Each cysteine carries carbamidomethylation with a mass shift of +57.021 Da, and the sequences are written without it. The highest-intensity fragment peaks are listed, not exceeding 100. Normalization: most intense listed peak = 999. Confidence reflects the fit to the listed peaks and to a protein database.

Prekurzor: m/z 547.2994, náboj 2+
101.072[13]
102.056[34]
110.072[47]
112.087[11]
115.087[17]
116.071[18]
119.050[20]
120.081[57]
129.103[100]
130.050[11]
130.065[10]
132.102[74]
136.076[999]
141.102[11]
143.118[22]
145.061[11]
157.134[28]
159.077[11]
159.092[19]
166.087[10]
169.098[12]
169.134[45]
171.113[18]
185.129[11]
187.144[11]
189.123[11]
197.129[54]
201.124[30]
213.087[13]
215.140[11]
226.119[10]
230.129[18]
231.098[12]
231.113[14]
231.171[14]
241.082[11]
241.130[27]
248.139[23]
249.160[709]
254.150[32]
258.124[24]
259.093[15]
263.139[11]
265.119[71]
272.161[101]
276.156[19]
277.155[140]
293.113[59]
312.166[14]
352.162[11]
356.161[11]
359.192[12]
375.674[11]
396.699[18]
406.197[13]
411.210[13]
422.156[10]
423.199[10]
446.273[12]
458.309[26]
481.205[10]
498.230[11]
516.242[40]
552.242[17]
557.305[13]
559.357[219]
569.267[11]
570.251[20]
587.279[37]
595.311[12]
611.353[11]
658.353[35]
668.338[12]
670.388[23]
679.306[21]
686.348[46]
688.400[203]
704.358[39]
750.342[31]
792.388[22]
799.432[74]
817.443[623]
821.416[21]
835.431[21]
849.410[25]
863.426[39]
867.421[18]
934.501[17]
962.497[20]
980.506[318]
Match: IYEETRAVL
Estimated confidence: confident
PTMs: none
Elemental formula: C49H80N12O16
Precursor error: +2.5 ppm
Explained intensity: 75%
Bond coverage: 8 of 8
Neutral mass: 1092.584 Da
Cleavage: one end was not made by the enzyme
Residues whose order the peaks leave open: none
Marked peaks:
136.076 → immonium Y
249.160 → a2
817.443 → y7
980.506 → y8
559.357 → y5
688.400 → y6
277.155 → b2
132.102 → y1
799.432 → y7-18
265.119 → int YE-28
293.113 → int YE
516.242 → int EETR
863.426 → b7
102.056 → immonium E
458.309 → y4
670.388 → y6-18
792.388 → b6
143.118 → int AV-28
835.431 → a7
962.497 → b8
396.699 → b6(2+)
171.113 → int AV
934.501 → a8
259.093 → int EE
231.171 → y2
406.197 → b3
213.087 → int ET-18
231.098 → int ET
112.087 → immonium R-17
241.082 → int EE-18
422.156 → int YEE

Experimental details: The sample originates from Macrostomum lignano. Sample details: strain: DV1; material: tail tissue; extract: deglycosylated. Digestion protease: Lys-N. Fragmentation: HCD; instrument: Q Exactive.